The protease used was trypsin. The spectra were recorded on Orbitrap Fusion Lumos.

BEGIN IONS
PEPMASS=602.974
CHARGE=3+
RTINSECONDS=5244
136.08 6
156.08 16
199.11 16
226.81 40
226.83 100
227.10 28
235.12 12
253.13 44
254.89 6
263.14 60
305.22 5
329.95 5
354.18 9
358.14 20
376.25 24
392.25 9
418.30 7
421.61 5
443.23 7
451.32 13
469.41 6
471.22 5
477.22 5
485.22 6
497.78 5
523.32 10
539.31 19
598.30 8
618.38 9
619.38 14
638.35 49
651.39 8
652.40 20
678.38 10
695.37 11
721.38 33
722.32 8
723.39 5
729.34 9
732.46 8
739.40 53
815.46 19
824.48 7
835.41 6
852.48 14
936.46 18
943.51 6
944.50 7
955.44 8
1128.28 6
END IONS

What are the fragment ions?
739.40 = b4; 638.35 = b3; 253.13 = y2; 721.38 = b4-H2O; 376.25 = b1; 358.14 = internal-PEM; 156.08 = y1; 852.48 = b5; 235.12 = y2-H2O; 523.32 = b2; 354.18 = y3; 729.34 = y6; 955.44 = y8; 598.30 = y5; 824.48 = a5; 443.23 = internal-IMTP; 485.22 = y4; 305.22 = whole tag; 471.22 = internal-LPEM; 477.22 = internal-MIMT

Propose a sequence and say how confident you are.
  [+304.2071]-AFDTLPEMIMTPH [confident, 99%]

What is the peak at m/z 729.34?
The peak at m/z 729.34 is the ion y6, which here means the last 6 residues (MIMTPH), charge 1+.

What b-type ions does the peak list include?
b1, b2, b3, b4 and b5.

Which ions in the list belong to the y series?
y1, y2, y3, y4, y5, y6 and y8.